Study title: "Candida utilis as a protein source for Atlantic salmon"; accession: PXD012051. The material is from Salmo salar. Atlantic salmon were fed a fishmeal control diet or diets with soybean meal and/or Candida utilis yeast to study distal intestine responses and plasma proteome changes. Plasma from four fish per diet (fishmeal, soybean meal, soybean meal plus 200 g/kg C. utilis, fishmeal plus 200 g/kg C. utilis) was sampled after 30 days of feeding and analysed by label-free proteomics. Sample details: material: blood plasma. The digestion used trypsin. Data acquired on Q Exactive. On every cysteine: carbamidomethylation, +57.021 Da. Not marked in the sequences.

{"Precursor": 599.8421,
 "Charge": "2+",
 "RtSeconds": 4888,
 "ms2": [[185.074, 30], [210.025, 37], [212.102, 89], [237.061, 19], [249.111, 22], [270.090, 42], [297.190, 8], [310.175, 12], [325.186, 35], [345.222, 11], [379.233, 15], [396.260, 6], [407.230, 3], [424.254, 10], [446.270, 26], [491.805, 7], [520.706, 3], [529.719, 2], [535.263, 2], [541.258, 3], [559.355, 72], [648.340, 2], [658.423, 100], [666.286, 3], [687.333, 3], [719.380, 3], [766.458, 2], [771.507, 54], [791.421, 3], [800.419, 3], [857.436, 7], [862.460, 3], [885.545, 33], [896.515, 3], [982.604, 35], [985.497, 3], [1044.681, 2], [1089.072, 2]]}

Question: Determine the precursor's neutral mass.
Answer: Multiplying (m/z − 1.00728) by 2 gives a neutral mass of 1197.670 Da.

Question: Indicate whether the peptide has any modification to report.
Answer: No.

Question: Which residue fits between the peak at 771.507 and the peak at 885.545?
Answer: It works out to 114.038, which fits asparagine (N) (residue mass 114.043).

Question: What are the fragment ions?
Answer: 345.222 -> y3 +LGR | 446.270 -> y4 +T | 559.355 -> y5 +L | 658.423 -> y6 +V | 771.507 -> y7 +I | 885.545 -> y8 +N | 982.604 -> y9 +P | 491.805 -> y9 2+ | 541.258 -> b5 | 212.102 -> PN internal | 325.186 -> PNI internal | 424.254 -> PNIV internal

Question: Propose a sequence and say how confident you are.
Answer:
1. TDPNIVLTLGR	99%

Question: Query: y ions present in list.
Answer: y3, y4, y5, y6, y7, y8 and y9.

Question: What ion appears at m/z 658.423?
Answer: The signal at m/z 658.423 corresponds to y6, namely the last 6 residues (VLTLGR), charge 1+.